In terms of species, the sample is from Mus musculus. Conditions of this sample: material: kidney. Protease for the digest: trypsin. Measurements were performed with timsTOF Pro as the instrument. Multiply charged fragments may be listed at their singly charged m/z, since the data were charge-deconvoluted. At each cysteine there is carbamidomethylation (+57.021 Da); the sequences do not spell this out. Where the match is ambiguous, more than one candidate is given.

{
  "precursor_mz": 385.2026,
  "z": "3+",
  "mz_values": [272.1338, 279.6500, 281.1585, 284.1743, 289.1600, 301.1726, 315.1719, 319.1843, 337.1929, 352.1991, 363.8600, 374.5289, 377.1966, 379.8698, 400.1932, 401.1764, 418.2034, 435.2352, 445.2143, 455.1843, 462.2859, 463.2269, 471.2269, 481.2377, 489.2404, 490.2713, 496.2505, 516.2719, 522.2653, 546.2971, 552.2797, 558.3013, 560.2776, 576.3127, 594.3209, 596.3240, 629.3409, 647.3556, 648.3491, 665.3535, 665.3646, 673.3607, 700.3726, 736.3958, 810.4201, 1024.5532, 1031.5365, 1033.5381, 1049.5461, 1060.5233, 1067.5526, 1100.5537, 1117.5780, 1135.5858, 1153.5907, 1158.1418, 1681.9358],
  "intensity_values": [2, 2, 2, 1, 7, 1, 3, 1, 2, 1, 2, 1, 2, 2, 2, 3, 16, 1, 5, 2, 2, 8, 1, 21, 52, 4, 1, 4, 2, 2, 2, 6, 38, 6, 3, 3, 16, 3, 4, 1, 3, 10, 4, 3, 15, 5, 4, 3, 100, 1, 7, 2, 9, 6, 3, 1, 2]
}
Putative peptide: EK[hydroxyisobutyryl]HLAAENR (confidence 0.90)
Modifications: hydroxyisobutyrylation on K2; Molecular formula: C48H80N16O17; Monoisotopic mass: 1152.5887 Da; Matched intensity: 49%; Cleavages seen: 7 of 8; Protein: Myosin-9 (Myh9, Q8VDD5); Protein positions: 859-867; Protein's organism: Mus musculus; Observed mass: 1152.586 Da; Residues whose order the peaks leave open: N8-R9
Peaks accounted for:
489.24: y4
560.28: y5
481.24: b3
418.20: y3
810.42: y7
673.36: y6
463.23: b3-H2O
289.16: y2
576.31: b4-H2O
1024.55: y8
594.32: b4
665.36: b5
647.36: b5-H2O
401.18: y3-NH3
736.40: b6
1153.59: precursor
400.19: y3-H2O
272.13: y2-NH3
471.23: y4-H2O
352.20: int(K[hydroxyisobutyryl]H)